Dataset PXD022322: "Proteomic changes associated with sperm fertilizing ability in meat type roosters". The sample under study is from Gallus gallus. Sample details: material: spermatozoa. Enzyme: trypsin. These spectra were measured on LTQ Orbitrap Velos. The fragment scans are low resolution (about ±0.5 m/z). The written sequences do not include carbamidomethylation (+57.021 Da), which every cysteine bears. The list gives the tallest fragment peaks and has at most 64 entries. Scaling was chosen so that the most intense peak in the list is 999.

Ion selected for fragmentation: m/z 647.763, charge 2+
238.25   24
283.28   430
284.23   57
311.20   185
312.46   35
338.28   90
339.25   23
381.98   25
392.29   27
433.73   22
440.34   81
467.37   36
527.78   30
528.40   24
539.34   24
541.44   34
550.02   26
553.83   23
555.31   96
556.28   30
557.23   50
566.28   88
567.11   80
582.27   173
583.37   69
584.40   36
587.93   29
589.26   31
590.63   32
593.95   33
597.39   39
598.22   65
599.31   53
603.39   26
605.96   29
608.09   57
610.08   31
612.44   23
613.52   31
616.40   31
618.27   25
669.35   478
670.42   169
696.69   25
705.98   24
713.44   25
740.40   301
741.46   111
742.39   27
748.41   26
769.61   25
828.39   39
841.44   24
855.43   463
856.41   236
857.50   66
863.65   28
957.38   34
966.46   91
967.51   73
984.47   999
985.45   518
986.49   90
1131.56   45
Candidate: YFEDASDEYR
Assignment confidence: 99%
Also possible: none
Elemental formula: C57H75N13O22
Theoretical neutral mass: 1293.5150 Da
From protein: Dynein axonemal intermediate chain 1 (DNAI1, A0A8V0Y1Q2)
Location: 317-326
Protein's organism: Gallus gallus
Order not shown by the fragments: Y9-R10
Fragment ions: y8 (984.47); y8 isotope (985.45); y5 (669.35); y7 (855.43); a2 (283.28); y6 (740.40); y7 isotope (856.41); b2 (311.20); y4 (582.27); y5 isotope (670.42); y6 isotope (741.46); b4 (555.31); y8-H2O (966.46); y2 (338.28); y9^2 (566.28); b3 (440.34); y4 isotope (583.37); y9 (1131.56); b7 (828.39); y3 (467.37); b8 (957.38); b4 isotope (556.28); b6 (713.44)